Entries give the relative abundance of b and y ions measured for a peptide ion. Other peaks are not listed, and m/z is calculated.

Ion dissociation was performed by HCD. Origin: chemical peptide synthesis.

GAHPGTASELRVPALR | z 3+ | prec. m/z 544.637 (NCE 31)
- [129.066, 1] (b2)
- [175.119, 3] (y1)
- [266.125, 18] (b3)
- [412.777, 7] (y7^2)
- [520.814, 1] (y9^2)
- [555.361, 1] (y5)
- [556.333, 1] (y10^2)
- [606.857, 1] (y11^2)
- [635.367, 7] (y12^2)
- [672.855, 1] (b14^2)
- [683.894, 100] (y13^2)
- [729.397, 1] (b15^2)
- [752.423, 1] (y14^2)
- [808.358, 2] (b9)

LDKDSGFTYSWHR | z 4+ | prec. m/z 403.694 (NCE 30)
- [156.593, 2] (y2^2)
- [175.119, 37] (y1)
- [229.118, 3] (b2)
- [249.632, 4] (y3^2)
- [293.148, 11] (y4^2)
- [312.178, 32] (y2)
- [374.680, 18] (y5^2)
- [425.204, 15] (y6^2)
- [472.240, 2] (b4)
- [498.257, 40] (y3)
- [498.738, 2] (y7^2)
- [500.229, 5] (y12^3)
- [527.249, 2] (y8^2)
- [570.765, 3] (y9^2)
- [585.289, 100] (y4)
- [616.294, 6] (b6)
- [628.278, 5] (y10^2)
- [748.353, 38] (y5)
- [763.362, 1] (b7)
- [849.400, 17] (y6)
- [996.469, 1] (y7)
- [1053.490, 1] (y8)

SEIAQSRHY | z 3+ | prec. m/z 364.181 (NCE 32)
- [182.081, 13] (y1)
- [217.082, 29] (b2)
- [281.640, 2] (y4^2)
- [319.140, 20] (y2)
- [345.670, 8] (y5^2)
- [381.188, 30] (y6^2)
- [437.730, 5] (y7^2)
- [475.241, 6] (y3)
- [562.273, 62] (y4)
- [690.332, 57] (y5)
- [761.369, 100] (y6)